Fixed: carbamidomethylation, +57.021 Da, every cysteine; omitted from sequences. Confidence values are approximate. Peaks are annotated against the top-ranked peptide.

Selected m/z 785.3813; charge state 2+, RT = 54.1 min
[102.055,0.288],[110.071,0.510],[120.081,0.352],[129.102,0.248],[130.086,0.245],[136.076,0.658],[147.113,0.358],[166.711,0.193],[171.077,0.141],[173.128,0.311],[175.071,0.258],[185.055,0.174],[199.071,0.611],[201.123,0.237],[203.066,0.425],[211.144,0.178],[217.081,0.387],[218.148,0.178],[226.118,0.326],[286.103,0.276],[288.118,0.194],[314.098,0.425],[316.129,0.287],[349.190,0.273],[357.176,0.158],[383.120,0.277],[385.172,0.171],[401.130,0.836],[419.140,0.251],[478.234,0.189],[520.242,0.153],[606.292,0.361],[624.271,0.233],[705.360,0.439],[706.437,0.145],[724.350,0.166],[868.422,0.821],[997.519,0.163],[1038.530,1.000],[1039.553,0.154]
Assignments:
ion	m/z
y1	147.113
y2	218.148
y3	349.190
y4	478.234
y5	606.292
y6	705.360
y7	868.422
y9	1038.530
b2	203.066
b4	419.140
y1-18	129.102
y1-17	130.086
y2-17	201.123
b2-18	185.055
b3-18	314.098
b4-18	401.130
a2	175.071
internal-SE-18	199.071
internal-SE	217.081
internal-VQE	357.176
internal-YVQE	520.242
Imm-E	102.055
Imm-Y	136.076
Best match: DSESIGIYVQEMAK
Chance of being right: 0.99
Modifications: none
Monoisotopic mass: 1568.7392 Da
Mass error: +5.6 ppm
Matched intensity: 69%
Observed mass: 1568.748 Da
Order not fixed by the main ion series: D1-S2, E3-S4, G6-I7

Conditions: organism=Homo sapiens. Fragment ions were generated by HCD.